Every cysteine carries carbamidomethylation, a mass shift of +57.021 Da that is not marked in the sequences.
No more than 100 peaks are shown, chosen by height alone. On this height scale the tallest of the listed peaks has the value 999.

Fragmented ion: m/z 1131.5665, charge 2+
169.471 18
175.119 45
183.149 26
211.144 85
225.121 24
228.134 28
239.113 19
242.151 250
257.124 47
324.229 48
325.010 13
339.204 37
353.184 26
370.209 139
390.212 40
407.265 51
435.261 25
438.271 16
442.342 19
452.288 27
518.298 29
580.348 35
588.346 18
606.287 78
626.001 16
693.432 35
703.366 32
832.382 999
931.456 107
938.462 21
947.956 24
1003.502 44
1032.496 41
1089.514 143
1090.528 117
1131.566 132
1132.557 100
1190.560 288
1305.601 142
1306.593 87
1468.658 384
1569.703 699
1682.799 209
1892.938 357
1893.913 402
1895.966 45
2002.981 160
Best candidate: LQQPLLTYDTGTVPESESQR
Match probability: 99%
Lower-ranked matches: none
Molecular formula: C97H156N26O36; Matched intensity: 81%; From protein: STY4199-like HEPN domain-containing protein (HWQ14_06250, A0A7H8UBP5); Protein positions: 115-134; Organism: Enterobacter cloacae; Precursor neutral mass: 2261.118 Da; Stretches of unproven order: L1-Q2, P4-L5, P14-E15, S16-E17, S18-Q19
Interpreted peaks: y1 = 175.12, int PL-CO = 183.15, int PL = 211.14, b2-NH3 = 225.12, b2 = 242.15, int QQ = 257.12, int PLL = 324.23, int QPL = 339.20, b3-NH3 = 353.18, b3 = 370.21, y3 = 390.21, int QPLL = 452.29, b5 = 580.35, y5 = 606.29, b6 = 693.43, int PLLTYD = 703.37, y7 = 832.38, y8 = 931.46, y17-NH3²⁺ = 938.46, y9 = 1032.50, y10 = 1089.51, prec²⁺ = 1131.57, y11 = 1190.56, y12 = 1305.60, y13 = 1468.66, y14 = 1569.70, y15 = 1682.80, y17 = 1892.94, y18-H2O = 2002.98

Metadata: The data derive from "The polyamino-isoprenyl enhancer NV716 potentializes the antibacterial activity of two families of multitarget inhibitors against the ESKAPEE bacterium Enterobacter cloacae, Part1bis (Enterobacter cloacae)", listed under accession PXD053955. The material is from Enterobacter cloacae. Recorded for this sample: strain: ATCC 23355; material: cell lysate; extract: streptavidin enrichment of click-labelled proteins. Digested with trypsin. Data were collected on Q Exactive Plus. Peaks come from MaxQuant's processed lists, in which most multiply charged fragments are given as 1+.